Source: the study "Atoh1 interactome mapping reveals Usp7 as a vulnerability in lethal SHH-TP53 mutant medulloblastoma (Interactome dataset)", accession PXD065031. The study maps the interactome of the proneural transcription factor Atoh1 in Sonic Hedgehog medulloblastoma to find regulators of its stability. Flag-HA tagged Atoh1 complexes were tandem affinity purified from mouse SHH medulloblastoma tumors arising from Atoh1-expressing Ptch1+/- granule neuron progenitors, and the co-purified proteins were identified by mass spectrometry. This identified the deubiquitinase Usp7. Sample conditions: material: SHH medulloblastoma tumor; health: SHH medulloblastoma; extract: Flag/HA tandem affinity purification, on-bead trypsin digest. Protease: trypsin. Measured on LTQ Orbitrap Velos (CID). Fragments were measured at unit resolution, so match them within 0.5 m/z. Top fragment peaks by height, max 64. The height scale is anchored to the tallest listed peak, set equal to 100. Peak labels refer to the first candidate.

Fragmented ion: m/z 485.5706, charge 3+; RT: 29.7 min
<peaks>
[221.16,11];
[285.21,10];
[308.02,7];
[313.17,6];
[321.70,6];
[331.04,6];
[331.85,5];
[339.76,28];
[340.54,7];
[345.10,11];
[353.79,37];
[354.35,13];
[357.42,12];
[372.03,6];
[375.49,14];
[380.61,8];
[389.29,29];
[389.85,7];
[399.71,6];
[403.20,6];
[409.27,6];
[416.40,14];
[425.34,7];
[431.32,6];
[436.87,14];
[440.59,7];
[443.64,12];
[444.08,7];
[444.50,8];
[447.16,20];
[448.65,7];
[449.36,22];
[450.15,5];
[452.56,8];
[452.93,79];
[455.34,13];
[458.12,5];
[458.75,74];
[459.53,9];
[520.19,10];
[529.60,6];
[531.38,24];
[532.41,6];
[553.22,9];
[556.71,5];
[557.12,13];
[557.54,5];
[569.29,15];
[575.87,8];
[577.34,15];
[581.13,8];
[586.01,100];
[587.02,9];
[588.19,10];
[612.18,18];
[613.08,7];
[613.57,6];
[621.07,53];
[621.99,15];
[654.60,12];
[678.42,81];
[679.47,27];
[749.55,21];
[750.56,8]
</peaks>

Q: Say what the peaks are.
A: b2 285.21, y5^2 339.76, b6^2 353.79, y6^2 375.49, b7^2 389.29, y3 416.40, b4 455.34, y4 531.38, y4 13C 532.41, y9^2 557.54, b5 569.29, y10^2 586.01, y11^2 654.60, y5 678.42, y5 13C 679.47, y6 749.55, y6 13C 750.56

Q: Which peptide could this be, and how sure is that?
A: M(ox)HGLNHAFDQLR, probability 0.98

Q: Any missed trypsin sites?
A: Zero missed sites.

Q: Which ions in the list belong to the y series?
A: y3, y4, y5, y6, y9, y10 and y11.

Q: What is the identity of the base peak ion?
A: The signal at m/z 586.01 corresponds to y10^2, namely the last 10 residues (GLNHAFDQLR), charge 2+.